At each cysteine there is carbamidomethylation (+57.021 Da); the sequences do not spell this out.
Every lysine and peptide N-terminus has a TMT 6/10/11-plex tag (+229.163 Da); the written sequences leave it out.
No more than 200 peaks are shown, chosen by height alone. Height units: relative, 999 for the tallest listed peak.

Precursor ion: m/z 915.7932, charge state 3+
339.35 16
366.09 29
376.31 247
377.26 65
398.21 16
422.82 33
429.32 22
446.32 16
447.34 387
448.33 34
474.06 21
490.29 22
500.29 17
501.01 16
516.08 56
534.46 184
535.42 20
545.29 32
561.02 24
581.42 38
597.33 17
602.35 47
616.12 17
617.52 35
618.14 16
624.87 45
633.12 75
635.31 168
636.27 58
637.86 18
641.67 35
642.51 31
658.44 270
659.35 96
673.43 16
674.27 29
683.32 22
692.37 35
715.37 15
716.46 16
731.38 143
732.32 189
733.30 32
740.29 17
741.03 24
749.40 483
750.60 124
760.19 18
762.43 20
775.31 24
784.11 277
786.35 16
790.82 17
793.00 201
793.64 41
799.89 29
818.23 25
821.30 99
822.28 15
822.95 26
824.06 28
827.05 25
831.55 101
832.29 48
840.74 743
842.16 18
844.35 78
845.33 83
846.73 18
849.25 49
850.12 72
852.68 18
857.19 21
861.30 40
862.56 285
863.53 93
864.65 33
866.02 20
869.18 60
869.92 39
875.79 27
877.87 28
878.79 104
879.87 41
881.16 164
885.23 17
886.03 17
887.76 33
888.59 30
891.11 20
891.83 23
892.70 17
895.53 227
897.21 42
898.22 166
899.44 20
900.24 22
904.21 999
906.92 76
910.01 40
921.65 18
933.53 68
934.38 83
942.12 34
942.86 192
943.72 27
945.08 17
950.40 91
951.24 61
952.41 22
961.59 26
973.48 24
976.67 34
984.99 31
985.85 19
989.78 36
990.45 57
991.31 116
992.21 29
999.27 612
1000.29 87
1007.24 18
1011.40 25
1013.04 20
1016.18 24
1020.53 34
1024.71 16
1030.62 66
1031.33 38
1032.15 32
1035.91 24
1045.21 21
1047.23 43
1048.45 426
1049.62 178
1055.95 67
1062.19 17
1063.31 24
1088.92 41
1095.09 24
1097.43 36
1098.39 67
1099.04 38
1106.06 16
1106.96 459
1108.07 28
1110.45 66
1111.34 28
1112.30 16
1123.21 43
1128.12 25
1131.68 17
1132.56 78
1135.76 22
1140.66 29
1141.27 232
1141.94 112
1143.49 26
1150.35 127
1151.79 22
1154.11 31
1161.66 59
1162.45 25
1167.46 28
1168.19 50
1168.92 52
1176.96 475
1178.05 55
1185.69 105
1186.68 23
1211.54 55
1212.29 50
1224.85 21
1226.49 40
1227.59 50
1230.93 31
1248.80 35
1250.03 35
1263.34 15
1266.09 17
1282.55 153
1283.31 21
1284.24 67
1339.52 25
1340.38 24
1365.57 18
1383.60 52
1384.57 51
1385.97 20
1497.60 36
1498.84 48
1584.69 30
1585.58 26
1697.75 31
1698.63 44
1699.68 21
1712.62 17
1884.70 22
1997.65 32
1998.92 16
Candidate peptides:
- DEAIYECTATNSLGEINTSAK (0.99)
PTMs: only the fixed ones | Monoisotopic mass: 2744.3580 Da | Intensity explained: 54% | Cleavages seen: 18 of 20 | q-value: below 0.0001 | Protein match: Receptor-type tyrosine-protein phosphatase F (Ptprf, A2A8L5)
Interpreted peaks: 376.31 (y1); 447.34 (y2); 534.46 (y3); 635.31 (y4); 862.56 (y6); 991.31 (y7); 1048.45 (y8); 1161.66 (y9); 1248.80 (y10); 545.29 (b3); 658.44 (b4); 821.30 (b5); 950.40 (b6); 1110.45 (b7); 1211.54 (b8); 1282.55 (b9); 1383.60 (b10); 1497.60 (b11); 1584.69 (b12); 793.00 (b12(2+)); 1697.75 (b13); 942.86 (b15(2+)); 999.27 (b16(2+)); 1106.96 (b18(2+)); 1150.35 (b19(2+)); 1185.69 (b20(2+)); 731.38 (y5-H2O); 1030.62 (y8-H2O); 784.11 (b12-H2O(2+)); 840.74 (b13-H2O(2+)); 1141.27 (b19-H2O(2+)); 1176.96 (b20-H2O(2+)); 732.32 (y12(2+) or y5-NH3); 749.40 (y5 or b11(2+)); 377.26 (y1 13C); 448.33 (y2 13C); 535.42 (y3 13C); 636.27 (y4 13C); 659.35 (b4 13C); 822.28 (b5 13C); 863.53 (y6 13C); 951.24 (b6 13C); 992.21 (y7 13C); 1049.62 (y8 13C); 1111.34 (b7 13C); 1384.57 (b10 13C); 1585.58 (b12 13C)

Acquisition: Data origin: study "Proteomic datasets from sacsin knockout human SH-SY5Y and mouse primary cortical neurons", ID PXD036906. In terms of species, the sample is from Mus musculus. The proteins had been digested by trypsin. Dissociation method: CID. Fragment m/z values are accurate only to about 0.5.